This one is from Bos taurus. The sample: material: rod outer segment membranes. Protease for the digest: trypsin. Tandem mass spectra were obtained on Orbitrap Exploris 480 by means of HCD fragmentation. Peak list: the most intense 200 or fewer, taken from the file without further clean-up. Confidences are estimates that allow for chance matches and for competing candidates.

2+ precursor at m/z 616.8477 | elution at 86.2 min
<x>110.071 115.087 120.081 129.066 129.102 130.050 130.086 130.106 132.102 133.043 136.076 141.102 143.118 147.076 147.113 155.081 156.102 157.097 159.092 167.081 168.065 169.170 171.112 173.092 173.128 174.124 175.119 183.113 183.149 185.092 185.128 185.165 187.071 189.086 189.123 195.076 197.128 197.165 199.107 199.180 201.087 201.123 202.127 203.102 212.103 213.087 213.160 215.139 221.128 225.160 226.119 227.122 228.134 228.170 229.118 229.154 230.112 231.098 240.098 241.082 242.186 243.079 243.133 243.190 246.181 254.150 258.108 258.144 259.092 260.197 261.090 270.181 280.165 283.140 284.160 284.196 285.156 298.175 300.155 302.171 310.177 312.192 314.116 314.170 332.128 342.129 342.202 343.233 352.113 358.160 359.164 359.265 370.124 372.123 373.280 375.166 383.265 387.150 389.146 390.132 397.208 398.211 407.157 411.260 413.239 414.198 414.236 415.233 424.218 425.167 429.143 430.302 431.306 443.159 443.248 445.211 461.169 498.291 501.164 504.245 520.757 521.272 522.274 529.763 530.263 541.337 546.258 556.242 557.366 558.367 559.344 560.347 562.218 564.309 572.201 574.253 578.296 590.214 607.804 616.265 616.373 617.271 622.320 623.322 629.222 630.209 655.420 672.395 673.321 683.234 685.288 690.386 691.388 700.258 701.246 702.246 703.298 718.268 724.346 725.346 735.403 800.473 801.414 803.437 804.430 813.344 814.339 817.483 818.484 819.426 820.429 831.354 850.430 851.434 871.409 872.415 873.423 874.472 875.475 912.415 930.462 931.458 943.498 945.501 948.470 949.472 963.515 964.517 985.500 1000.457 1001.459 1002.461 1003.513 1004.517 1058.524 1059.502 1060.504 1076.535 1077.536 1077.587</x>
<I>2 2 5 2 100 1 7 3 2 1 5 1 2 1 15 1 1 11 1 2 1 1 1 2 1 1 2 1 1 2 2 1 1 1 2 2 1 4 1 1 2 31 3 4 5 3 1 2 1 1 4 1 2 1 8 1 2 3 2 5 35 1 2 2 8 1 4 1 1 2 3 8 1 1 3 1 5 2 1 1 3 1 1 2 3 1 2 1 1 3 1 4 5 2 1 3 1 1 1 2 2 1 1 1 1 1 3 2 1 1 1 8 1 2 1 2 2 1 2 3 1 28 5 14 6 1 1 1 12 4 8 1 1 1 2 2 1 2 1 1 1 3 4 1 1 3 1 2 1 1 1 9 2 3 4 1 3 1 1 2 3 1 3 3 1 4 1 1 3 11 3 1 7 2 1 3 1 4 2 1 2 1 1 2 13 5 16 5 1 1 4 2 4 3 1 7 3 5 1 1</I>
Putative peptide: [Carbamidomethyl]-VILDLTPNYK
Probability correct: 0.85
Formula: C57H93N13O17
Error: -0.3 ppm
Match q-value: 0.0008
Taxon: Bos taurus
Observed mass: 1231.681 Da
Annotation: 129.102 a1, 130.086 y1-17, 130.106 a1 isotope, 136.076 imm(Y), 147.113 y1, 157.097 b1, 171.112 int(TP-28), 197.128 int(LT-18), 199.107 int(TP), 201.123 int(LD-28), 202.127 int(LD-28) isotope, 212.103 int(PN), 215.139 int(LT), 229.118 int(LD), 242.186 a2, 243.190 a2 isotope, 270.181 b2, 310.177 y2, 312.192 int(LTP), 342.202 int(ILD), 375.166 int(PNY), 383.265 b3, 424.218 y3, 443.248 int(LDLT), 498.291 b4, 504.245 y4-17, 521.272 y4, 522.274 y4 isotope, 622.320 y5, 623.322 y5 isotope, 735.403 y6, 850.430 y7, 851.434 y7 isotope, 945.501 y8-18, 963.515 y8, 964.517 y8 isotope